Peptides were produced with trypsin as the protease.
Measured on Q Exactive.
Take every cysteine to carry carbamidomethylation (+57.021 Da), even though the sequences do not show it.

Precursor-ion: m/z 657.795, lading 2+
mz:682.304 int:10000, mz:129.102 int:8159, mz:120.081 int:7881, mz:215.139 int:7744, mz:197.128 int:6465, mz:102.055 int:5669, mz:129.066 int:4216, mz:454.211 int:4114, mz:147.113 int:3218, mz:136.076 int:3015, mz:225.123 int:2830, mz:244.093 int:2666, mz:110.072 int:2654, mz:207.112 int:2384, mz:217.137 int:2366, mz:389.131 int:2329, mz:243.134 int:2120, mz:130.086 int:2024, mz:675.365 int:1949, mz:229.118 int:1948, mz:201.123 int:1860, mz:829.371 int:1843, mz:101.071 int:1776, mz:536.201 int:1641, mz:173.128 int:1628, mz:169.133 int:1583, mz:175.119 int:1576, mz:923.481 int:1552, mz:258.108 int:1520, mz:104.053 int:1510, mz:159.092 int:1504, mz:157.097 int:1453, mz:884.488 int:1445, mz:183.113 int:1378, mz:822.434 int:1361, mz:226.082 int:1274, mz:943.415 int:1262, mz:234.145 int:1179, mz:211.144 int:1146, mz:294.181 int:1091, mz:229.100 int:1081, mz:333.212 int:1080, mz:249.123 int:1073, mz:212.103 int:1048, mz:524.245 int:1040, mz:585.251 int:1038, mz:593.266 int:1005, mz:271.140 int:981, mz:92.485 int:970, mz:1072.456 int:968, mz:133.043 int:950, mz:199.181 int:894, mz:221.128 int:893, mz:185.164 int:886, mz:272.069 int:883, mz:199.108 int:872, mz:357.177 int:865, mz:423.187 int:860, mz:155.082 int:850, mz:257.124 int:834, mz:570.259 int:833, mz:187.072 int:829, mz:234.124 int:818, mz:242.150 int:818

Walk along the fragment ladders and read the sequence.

Precursor m/z = 657.795, charge = 2+, neutral mass = 1313.575 Da.

y series, C-terminal residue first, counted from water plus a proton (19.018):
y1 147.113: +128.095 = K
y2 294.181: +147.068 = F
y3 454.211: +160.030 = C(+57.02)
y4 585.251: +131.040 = M
y5 682.304: +97.053 = P
y6 829.371: +147.067 = F
y7 943.415: +114.044 = N
y8 1072.456: +129.041 = E
Going from the last y ion to the whole peptide (MH+): 242.13 = a gap that fits E + L/I, or K + N (order open)

Together the steps give (242.13 Da)ENFPMCFK, with each open stretch written as its mass.

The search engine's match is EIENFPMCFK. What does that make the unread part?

242.13 Da is EI, whose residues add up to 242.127.
Total: 1313.578 Da calculated, 1313.575 Da from the precursor.

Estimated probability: 99%
Peaks accounted for: {"a1": 102.06, "M immonium": 104.05, "F immonium": 120.08, "y1-H2O": 129.10, "y1-NH3": 130.09, "C(cam) immonium": 133.04, "y1": 147.11, "a2": 215.14, "b2-H2O": 225.12, "int(EN-H2O)": 226.08, "int(PM)": 229.10, "b2": 243.13, "int(EN)": 244.09, "y2": 294.18, "int(IEN)": 357.18, "int(PMC)": 389.13, "y3": 454.21, "int(FPMC)": 536.20, "y4": 585.25, "y5": 682.30, "y6": 829.37, "y7": 943.42, "y8": 1072.46}